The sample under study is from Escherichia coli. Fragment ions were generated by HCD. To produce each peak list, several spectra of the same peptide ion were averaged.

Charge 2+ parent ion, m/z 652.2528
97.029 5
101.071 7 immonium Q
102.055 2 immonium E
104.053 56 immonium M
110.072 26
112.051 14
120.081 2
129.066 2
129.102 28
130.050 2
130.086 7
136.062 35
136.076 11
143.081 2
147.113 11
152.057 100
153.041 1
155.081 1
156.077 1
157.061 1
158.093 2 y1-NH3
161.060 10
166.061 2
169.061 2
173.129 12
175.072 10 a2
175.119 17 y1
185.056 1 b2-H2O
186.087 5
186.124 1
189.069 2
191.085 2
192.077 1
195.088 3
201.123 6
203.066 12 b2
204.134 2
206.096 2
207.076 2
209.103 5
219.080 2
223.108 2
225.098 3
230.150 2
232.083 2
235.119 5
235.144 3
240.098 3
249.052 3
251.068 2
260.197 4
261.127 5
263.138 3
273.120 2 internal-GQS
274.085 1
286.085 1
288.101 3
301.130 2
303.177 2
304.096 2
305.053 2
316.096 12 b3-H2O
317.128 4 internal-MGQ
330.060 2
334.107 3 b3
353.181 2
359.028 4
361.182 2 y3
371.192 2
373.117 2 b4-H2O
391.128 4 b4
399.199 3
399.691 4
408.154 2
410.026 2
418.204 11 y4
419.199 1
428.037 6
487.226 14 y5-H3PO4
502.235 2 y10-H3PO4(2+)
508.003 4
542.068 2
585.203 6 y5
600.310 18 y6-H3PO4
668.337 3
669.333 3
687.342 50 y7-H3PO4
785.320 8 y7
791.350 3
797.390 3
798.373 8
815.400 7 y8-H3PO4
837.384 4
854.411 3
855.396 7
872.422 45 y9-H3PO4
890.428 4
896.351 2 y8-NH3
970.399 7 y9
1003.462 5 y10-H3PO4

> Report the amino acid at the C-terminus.
R, that is, arginine.

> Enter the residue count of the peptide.
Length: 12 residues.

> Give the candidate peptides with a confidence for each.
DSMGQSLS[+79.9663]GGER (prob. 99%)

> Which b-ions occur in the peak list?
b2, b3 and b4.

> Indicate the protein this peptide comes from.
Lipopolysaccharide export system ATP-binding protein LptB (lptB, P0A9V1), residues 132 to 143.

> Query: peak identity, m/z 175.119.
The m/z 175.119 peak is y1, meaning the last residue (R), charge 1+.